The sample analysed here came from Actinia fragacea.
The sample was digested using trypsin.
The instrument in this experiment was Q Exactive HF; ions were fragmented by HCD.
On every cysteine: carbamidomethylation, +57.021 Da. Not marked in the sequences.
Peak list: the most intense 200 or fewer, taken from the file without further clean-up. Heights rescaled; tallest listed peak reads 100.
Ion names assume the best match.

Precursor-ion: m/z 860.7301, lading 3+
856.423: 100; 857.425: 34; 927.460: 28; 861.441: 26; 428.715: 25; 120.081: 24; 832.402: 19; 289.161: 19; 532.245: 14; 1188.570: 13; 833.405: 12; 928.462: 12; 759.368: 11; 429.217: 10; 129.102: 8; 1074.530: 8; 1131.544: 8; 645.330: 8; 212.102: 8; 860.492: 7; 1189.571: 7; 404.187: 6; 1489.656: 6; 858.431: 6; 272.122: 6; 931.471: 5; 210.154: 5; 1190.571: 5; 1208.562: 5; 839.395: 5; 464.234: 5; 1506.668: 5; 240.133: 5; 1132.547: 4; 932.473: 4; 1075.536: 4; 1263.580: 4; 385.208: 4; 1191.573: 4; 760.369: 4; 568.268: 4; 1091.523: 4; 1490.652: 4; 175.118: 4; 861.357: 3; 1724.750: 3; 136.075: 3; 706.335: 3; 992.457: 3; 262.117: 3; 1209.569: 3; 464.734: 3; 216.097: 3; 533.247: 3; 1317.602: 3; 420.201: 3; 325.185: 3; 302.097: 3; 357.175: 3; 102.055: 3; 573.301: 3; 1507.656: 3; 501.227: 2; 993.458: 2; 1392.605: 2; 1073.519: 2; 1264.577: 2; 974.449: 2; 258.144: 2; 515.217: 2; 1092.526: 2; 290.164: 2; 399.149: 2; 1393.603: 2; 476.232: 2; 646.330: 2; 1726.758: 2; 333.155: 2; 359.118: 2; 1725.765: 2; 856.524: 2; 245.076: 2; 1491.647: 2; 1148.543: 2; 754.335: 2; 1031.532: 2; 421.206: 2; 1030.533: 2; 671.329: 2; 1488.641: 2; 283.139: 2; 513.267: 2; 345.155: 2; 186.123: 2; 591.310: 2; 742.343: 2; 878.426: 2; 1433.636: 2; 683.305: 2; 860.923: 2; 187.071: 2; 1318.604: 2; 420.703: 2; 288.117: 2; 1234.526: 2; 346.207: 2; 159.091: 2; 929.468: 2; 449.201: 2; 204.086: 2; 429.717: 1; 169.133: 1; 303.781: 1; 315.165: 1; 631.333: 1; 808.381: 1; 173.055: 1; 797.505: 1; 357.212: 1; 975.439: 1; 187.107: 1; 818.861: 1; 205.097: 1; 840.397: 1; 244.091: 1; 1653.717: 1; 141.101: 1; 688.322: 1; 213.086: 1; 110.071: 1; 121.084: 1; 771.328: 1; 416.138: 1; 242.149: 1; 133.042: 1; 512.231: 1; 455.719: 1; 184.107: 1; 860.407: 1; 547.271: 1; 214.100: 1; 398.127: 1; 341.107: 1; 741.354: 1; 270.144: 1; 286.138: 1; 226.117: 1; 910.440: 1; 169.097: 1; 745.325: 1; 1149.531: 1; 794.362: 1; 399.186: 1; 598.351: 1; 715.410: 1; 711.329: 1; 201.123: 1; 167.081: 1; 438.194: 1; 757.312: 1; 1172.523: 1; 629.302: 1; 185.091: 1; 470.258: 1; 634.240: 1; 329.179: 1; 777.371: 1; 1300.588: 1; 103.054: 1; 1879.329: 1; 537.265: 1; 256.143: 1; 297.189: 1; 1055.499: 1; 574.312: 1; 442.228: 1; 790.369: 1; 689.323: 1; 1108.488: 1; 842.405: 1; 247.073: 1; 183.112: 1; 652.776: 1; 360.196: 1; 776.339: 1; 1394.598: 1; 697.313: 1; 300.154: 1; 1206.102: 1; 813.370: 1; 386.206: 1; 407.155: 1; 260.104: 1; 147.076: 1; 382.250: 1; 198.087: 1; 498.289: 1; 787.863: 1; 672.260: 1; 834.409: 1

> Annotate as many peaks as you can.
y1 +R = 175.12, y2 +N = 289.16, y3 +D = 404.19, y4 +Q = 532.25, y5 +I = 645.33, y6 +N = 759.37, y7 +P = 856.42, y7++ = 428.72, y8 +A = 927.46, y8++ = 464.23, y9 +F = 1074.53, y10 +G = 1131.54, y11 +G = 1188.57, y12 +E = 1317.60, y14 +GD = 1489.66, y14++ = 745.33, b2 +EK = 258.14, b5 +YGI = 591.31, b6 +D = 706.34, b7 +A = 777.37, b8 +T = 878.43, b9 +N = 992.46, b10 +V = 1091.52, b11 +G = 1148.54, b12 +D = 1263.58, b13 +E = 1392.61, b15 +GG = 1506.67, b16 +F = 1653.72, b17 +A = 1724.75, y4-NH3 = 515.22, y6-H2O = 741.35, y6-NH3 = 742.34, y7-NH3 = 839.40, y7-NH3++ = 420.20, y8-NH3 = 910.44, y8-NH3++ = 455.72, y12-NH3 = 1300.59, b2-H2O = 240.13, b5-H2O = 573.30, b6-H2O = 688.32, b6-NH3++ = 345.16, b9-H2O = 974.45, b9-NH3 = 975.44, b10-H2O = 1073.52, b10-H2O++ = 537.27, b15-H2O = 1488.64, b16-NH3++ = 818.86, a1 = 102.06, internal AP-CO = 141.10, internal AP = 169.10, internal GD = 173.06, internal PN-CO = 184.11, internal DA = 187.07, internal TN-H2O = 198.09, internal GF = 205.10, internal PN = 212.10, internal TN = 216.10, internal IQ = 242.15, internal QD = 244.09, internal DE = 245.08, internal GGF = 262.12, internal VGD = 272.12, internal APN = 283.14, internal GID = 286.14, internal DAT = 288.12, internal IDA = 300.15, internal GDE = 302.10, internal TNV = 315.17, internal PNI = 325.19, internal GGFA = 333.16, internal IQD = 357.18, internal GDEG = 359.12, internal YGID = 449.20, internal PNIQD = 568.27, imm. F = 120.08, imm. Y = 136.08, imm. F iso1 = 121.08, y2 iso1 = 290.16, y7-NH3++ iso1 = 420.70, y7++ iso1 = 429.22, y7++ iso2 = 429.72, y8++ iso1 = 464.73, y4 iso1 = 533.25, y5 iso1 = 646.33, b6-H2O iso1 = 689.32, y6 iso1 = 760.37, y7-NH3 iso1 = 840.40, y7 iso1 = 857.43, y7 iso2 = 858.43, y8 iso1 = 928.46, y8 iso2 = 929.47, b9 iso1 = 993.46, y9 iso1 = 1075.54, b10 iso1 = 1092.53, y10 iso1 = 1132.55, y11 iso1 = 1189.57, y11 iso2 = 1190.57, y11 iso3 = 1191.57, b12 iso1 = 1264.58, y12 iso1 = 1318.60, b13 iso1 = 1393.60, b13 iso2 = 1394.60, y14 iso1 = 1490.65, y14 iso2 = 1491.65, b17 iso1 = 1725.77, b17 iso2 = 1726.76

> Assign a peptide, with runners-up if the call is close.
{"EKYGIDATNVGDEGGFAPNIQDNR": 0.90}

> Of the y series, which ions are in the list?
y1, y2, y3, y4, y5, y6, y7, y8, y9, y10, y11, y12 and y14.

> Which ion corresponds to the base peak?
That's y7 at m/z 856.423, in other words the last 7 residues (PNIQDNR), charge 1+.

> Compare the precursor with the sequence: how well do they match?
With a calculated m/z of 860.7369, the error comes to -7.9 ppm.

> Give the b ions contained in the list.
b2, b5, b6, b7, b8, b9, b10, b11, b12, b13, b15, b16 and b17.